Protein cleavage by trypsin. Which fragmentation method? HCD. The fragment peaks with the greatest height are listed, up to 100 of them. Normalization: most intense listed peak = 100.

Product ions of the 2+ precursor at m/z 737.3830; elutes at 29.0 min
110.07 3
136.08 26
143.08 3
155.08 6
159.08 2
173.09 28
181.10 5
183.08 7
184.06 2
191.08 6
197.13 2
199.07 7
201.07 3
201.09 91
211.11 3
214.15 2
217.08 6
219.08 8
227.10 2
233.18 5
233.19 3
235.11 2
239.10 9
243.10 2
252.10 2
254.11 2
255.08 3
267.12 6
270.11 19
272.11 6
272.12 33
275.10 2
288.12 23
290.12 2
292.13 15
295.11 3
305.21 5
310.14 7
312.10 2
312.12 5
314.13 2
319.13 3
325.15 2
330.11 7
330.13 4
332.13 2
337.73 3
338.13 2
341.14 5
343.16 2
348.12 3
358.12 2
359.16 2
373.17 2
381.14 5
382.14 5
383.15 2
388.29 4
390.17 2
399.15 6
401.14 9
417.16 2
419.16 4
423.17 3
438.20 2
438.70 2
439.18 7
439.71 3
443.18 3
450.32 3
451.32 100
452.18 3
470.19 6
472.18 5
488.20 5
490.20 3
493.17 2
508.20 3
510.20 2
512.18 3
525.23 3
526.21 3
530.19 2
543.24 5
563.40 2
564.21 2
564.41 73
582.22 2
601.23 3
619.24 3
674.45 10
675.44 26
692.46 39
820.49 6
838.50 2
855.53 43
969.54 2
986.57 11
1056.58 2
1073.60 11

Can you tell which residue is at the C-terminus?
Lysine (K).

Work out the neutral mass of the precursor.
1472.751 Da, obtained as 2 × (m/z − 1.00728).

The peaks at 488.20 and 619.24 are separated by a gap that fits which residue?
The interval measures 131.04 and matches methionine (M), residue mass 131.04.

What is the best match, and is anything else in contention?
1. AEAESMYQIK[+304.2071] (99%)

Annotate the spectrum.
m/z 136.08: imm(Y)
m/z 173.09: a2
m/z 183.08: b2-H2O
m/z 191.08: int. SM-CO
m/z 199.07: int. ES-H2O
m/z 201.07: int. SM-H2O
m/z 201.09: b2
m/z 217.08: int. ES
m/z 219.08: int. SM
m/z 254.11: b3-H2O
m/z 267.12: int. MY-CO
m/z 270.11: int. AES-H2O
m/z 272.12: b3
m/z 288.12: int. AES
m/z 292.13: int. YQ
m/z 295.11: int. MY
m/z 305.21: whole tag
m/z 312.12: int. EAE-H2O
m/z 330.11: int. ESM-H2O
m/z 330.13: int. EAE
m/z 348.12: int. ESM
m/z 382.14: int. SMY
m/z 383.15: b4-H2O
m/z 417.16: int. EAES
m/z 419.16: int. AESM
m/z 423.17: int. MYQ
m/z 451.32: y1
m/z 470.19: b5-H2O
m/z 488.20: b5
m/z 510.20: int. SMYQ
m/z 564.41: y2
m/z 601.23: b6-H2O
m/z 619.24: b6
m/z 674.45: y3-H2O
m/z 675.44: y3-NH3
m/z 692.46: y3
m/z 838.50: y4-NH3
m/z 855.53: y4
m/z 969.54: y5-NH3
m/z 986.57: y5
m/z 1056.58: y6-NH3
m/z 1073.60: y6

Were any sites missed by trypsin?
No missed cleavages.

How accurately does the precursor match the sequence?
Theoretical m/z 737.3826; mass error +0.6 ppm.